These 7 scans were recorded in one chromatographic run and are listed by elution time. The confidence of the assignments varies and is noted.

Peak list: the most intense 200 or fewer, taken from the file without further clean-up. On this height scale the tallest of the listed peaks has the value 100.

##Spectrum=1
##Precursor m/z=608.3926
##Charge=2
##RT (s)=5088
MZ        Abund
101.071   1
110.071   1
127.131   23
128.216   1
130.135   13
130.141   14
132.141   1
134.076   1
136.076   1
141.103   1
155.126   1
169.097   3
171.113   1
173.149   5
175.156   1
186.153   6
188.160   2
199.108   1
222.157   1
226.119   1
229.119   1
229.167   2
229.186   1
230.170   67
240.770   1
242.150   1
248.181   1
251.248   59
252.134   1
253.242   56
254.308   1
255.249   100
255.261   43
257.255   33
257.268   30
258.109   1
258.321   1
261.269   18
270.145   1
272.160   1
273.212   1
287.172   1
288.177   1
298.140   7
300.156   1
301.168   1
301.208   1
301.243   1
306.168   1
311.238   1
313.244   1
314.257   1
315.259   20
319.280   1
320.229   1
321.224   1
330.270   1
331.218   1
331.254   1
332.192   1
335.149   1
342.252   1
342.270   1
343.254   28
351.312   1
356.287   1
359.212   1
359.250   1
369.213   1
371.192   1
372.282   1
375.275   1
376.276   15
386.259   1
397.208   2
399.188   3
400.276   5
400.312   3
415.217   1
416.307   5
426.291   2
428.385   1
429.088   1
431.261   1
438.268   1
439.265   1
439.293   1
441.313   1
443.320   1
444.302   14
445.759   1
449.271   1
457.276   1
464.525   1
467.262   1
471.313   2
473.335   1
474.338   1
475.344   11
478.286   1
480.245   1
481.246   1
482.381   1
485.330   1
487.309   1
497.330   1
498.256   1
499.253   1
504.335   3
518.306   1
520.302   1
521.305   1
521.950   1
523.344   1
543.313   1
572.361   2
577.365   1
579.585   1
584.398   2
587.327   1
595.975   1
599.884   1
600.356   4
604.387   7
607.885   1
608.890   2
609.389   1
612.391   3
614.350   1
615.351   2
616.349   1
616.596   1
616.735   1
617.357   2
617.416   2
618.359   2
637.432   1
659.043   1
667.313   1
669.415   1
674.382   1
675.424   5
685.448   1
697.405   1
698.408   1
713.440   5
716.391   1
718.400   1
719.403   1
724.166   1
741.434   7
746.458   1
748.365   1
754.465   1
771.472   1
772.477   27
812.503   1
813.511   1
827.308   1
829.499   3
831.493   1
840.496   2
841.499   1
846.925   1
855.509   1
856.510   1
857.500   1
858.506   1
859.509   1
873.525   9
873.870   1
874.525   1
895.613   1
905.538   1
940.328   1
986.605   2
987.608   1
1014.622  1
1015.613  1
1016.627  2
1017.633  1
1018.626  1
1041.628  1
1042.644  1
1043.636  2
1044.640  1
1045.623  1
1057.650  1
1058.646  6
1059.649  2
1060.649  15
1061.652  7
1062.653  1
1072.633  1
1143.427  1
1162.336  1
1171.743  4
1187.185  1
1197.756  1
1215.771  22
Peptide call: (+229.16)-LTPAEVK(+229.16) - 99%
Identified fragments:
  127.131 tag reporter
  130.135 tag reporter
  130.141 tag reporter
  230.170 tag ion
  252.134 internal TPA-H2O
  270.145 internal TPA
  298.140 internal PAE
  300.156 internal AEV
  315.259 a1
  343.254 b1
  359.250 y1-NH3
  376.276 y1
  397.208 internal PAEV
  399.188 internal TPAE
  416.307 a2
  426.291 b2-H2O
  444.302 b2
  475.344 y2
  523.344 b3-H2O
  584.398 a4
  604.387 y3
  612.391 b4
  675.424 y4
  713.440 a5
  741.434 b5
  754.465 y5-H2O
  772.477 y5
  812.503 a6
  813.511 a6 isotope
  840.496 b6
  841.499 b6 isotope
  855.509 y6-H2O
  856.510 y6-H2O isotope
  873.525 y6
  874.525 y6 isotope
  1215.771 p

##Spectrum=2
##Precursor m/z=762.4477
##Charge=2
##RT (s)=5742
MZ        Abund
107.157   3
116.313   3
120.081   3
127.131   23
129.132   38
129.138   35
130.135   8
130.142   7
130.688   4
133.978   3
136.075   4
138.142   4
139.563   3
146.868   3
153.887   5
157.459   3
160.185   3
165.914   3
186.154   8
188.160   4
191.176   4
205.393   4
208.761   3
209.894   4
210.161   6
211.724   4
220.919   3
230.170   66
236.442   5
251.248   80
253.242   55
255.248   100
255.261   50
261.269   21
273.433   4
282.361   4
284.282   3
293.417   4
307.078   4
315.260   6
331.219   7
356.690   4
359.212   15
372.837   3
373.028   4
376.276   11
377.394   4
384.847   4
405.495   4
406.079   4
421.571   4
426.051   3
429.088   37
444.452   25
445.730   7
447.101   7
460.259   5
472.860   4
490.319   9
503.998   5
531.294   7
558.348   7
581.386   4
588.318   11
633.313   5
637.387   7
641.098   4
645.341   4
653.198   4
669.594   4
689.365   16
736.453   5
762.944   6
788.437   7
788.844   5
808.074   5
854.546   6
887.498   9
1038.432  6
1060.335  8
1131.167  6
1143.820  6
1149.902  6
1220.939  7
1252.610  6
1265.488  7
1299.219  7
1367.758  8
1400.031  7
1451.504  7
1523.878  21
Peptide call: (+229.16)-ETAGTVVFNK(+229.16) - 90%
Identified fragments:
  120.081 imm. F
  127.131 tag reporter
  129.132 tag reporter
  129.138 tag reporter
  130.135 tag reporter
  130.142 tag reporter
  230.170 tag ion
  331.219 a1
  359.212 b1
  376.276 y1
  460.259 b2
  490.319 y2
  531.294 b3
  588.318 b4
  637.387 y3
  689.365 b5
  736.453 y4
  788.437 b6
  887.498 b7
  1523.878 p

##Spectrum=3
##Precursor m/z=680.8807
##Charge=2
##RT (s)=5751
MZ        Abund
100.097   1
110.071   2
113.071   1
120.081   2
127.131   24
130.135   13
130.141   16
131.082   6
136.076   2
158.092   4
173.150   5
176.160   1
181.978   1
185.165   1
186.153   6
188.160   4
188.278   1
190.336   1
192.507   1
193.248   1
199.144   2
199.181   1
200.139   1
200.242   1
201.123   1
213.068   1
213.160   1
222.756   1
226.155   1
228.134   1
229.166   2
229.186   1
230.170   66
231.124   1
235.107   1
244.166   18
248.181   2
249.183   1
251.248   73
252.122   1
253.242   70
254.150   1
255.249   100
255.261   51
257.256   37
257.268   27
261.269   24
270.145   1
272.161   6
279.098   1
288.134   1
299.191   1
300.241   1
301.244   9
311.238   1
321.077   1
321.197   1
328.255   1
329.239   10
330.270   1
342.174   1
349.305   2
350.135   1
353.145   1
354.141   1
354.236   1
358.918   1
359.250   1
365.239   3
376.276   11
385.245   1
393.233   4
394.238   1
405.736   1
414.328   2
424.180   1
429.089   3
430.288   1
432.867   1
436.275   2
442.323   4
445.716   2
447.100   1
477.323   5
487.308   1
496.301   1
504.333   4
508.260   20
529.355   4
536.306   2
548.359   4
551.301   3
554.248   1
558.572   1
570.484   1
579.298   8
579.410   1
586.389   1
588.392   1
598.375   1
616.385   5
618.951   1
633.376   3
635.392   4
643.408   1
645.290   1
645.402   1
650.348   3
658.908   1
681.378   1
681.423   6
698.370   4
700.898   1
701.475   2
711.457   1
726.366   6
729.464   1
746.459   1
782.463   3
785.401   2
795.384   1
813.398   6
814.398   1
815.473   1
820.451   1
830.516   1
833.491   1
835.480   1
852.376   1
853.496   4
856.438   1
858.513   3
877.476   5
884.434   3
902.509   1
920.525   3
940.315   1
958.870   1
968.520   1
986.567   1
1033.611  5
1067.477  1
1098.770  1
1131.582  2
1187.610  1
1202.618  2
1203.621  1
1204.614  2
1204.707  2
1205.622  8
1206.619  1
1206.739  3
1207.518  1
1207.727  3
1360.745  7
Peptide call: (+229.16)-YDAFSATK(+229.16) - 90%
Identified fragments:
  120.081 imm. F
  127.131 tag reporter
  130.135 tag reporter
  130.141 tag reporter
  136.076 imm. Y
  230.170 tag ion
  359.250 y1-NH3
  365.239 a1
  376.276 y1
  393.233 b1
  394.238 b1 isotope
  477.323 y2
  508.260 b2
  548.359 y3
  551.301 a3
  579.298 b3
  635.392 y4
  698.370 a4
  726.366 b4
  782.463 y5
  785.401 a5
  795.384 b5-H2O
  813.398 b5
  814.398 b5 isotope
  835.480 y6-H2O
  853.496 y6
  856.438 a6
  884.434 b6
  968.520 y7
  1360.745 p
Probably co-isolated: (+229.16)-VISSIEQK(+229.16) (2+), giving b2 442.323, y2 504.333, b3 529.355, b4 616.385, y3 633.376, y4 746.459, y5 833.491, b6 858.513, y6 920.525, b7 986.567, y7 1033.611

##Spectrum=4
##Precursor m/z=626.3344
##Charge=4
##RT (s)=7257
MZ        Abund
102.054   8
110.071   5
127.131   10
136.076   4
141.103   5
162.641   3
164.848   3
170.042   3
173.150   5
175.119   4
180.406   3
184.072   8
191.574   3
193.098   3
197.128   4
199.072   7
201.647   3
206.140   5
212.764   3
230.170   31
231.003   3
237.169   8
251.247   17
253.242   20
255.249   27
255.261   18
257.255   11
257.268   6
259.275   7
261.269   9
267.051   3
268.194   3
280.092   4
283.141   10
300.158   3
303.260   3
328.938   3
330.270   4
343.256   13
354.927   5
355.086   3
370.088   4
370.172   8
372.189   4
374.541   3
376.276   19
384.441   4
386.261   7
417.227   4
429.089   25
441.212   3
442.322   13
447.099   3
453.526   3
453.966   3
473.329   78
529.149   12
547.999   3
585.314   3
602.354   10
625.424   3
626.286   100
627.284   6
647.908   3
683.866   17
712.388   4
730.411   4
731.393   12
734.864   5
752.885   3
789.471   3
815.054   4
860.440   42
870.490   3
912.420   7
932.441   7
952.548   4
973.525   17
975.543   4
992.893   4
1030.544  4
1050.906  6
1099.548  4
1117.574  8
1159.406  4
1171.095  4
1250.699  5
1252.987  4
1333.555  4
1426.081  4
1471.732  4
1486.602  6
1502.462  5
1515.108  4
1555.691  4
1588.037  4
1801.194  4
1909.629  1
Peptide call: (+229.16)-IVC(+57.02)EELGSPANSAVNC(+57.02)VPK(+229.16) - 99%
Identified fragments:
  102.054 imm. E
  127.131 tag reporter
  230.170 tag ion
  237.169 y2++
  283.141 internal PAN
  343.256 b1
  370.172 internal SPAN
  372.189 internal NSAV
  376.276 y1
  441.212 internal PANSA
  442.322 b2
  473.329 y2
  602.354 b3
  731.393 b4
  860.440 b5
  973.525 b6
  1030.544 b7
  1117.574 b8

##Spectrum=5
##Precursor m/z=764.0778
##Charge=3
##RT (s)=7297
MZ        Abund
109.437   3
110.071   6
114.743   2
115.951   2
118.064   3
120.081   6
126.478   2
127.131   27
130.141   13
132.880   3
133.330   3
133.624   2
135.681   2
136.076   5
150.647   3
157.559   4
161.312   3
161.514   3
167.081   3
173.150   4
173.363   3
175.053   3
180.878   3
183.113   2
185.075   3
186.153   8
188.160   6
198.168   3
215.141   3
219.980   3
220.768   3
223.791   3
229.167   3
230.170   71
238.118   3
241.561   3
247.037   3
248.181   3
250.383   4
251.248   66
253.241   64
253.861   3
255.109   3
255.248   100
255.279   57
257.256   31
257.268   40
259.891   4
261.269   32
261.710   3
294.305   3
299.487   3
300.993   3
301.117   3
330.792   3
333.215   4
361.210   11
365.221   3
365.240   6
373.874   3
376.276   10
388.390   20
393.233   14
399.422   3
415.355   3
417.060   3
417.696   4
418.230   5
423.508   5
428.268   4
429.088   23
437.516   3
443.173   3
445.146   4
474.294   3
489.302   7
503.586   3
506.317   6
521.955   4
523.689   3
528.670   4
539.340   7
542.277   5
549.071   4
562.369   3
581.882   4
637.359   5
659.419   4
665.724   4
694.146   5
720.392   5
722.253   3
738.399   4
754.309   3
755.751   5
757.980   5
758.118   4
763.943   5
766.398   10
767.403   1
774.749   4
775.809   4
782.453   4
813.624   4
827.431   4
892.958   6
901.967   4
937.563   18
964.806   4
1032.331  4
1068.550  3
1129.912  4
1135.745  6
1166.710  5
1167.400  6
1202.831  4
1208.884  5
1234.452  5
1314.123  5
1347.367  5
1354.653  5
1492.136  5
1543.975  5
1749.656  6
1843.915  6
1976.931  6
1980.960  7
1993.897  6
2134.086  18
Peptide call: (+229.16)-YLMETSGNLDRLEYK(+229.16) - 90%
Identified fragments:
  127.131 tag reporter
  130.141 tag reporter
  136.076 imm. Y
  230.170 tag ion
  365.240 a1
  376.276 y1
  393.233 b1
  506.317 b2
  539.340 y2
  637.359 b3
  766.398 b4
  767.403 b4 isotope
  827.431 y12++
  892.958 y13++
  937.563 y5

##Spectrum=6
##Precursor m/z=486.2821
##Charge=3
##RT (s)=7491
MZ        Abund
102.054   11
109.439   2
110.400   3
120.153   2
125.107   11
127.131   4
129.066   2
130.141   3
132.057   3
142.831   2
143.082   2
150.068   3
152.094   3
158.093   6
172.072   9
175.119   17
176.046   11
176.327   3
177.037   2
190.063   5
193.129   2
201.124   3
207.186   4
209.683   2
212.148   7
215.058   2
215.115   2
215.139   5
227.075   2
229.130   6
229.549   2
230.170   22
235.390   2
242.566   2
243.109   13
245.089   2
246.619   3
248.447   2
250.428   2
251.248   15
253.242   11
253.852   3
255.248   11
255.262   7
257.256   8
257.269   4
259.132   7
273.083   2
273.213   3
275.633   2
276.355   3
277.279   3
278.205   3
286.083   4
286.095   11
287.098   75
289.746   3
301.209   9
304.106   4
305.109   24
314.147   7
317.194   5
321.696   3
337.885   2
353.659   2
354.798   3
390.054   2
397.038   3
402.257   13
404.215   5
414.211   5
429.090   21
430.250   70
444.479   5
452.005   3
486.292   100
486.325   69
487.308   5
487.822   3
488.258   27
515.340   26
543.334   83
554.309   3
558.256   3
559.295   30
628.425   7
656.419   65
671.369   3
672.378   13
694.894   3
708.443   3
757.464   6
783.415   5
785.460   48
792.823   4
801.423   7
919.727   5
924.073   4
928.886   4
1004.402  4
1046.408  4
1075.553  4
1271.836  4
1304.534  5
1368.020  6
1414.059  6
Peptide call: (+229.16)-AELIEDPALTR - 80%
Identified fragments:
  102.054 imm. E
  127.131 tag reporter
  130.141 tag reporter
  158.093 y1-NH3
  175.119 y1
  230.170 tag ion
  273.213 a1
  301.209 b1
  402.257 a2
  430.250 b2
  515.340 a3
  543.334 b3
  628.425 a4
  656.419 b4
  757.464 a5
  785.460 b5

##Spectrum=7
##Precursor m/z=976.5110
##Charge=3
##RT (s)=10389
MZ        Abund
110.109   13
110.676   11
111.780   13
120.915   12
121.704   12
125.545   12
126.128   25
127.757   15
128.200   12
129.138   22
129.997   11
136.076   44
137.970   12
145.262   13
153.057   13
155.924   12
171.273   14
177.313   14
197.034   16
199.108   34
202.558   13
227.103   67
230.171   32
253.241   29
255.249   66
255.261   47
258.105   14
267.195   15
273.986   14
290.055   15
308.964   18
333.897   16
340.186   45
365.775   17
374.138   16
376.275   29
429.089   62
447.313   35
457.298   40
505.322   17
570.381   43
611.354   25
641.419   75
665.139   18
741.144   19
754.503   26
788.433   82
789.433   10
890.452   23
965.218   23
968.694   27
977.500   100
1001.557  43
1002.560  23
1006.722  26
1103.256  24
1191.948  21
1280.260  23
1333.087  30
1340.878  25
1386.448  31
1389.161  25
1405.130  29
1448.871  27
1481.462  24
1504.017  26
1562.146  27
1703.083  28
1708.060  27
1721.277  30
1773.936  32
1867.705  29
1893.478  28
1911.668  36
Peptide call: (+229.16)-QVLALC(+57.02)SYPELLSDSSFPEDAK(+229.16) - 90%
Identified fragments:
  126.128 tag reporter
  129.138 tag reporter
  136.076 imm. Y
  230.171 tag ion
  340.186 internal PEL
  376.275 y1
  447.313 y2
  457.298 b2
  570.381 b3
  641.419 b4
  754.503 b5
  788.433 y5
  789.433 y5 isotope
  1001.557 b7
  1002.560 b7 isotope

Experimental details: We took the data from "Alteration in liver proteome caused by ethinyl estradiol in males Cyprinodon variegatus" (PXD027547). The sample originates from Cyprinodon variegatus. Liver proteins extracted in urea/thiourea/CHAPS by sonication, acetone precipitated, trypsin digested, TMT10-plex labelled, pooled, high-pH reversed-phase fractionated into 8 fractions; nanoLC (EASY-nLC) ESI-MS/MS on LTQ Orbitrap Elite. Sample conditions: run type: fraction series; material: liver; sex: male; TMT mix: 5 ethinyl estradiol 100 ng/L pools and 5 solvent control (DMSO) pools; time: 7 days exposure. Proteolysis was carried out with trypsin. Spectra from LTQ Orbitrap Elite.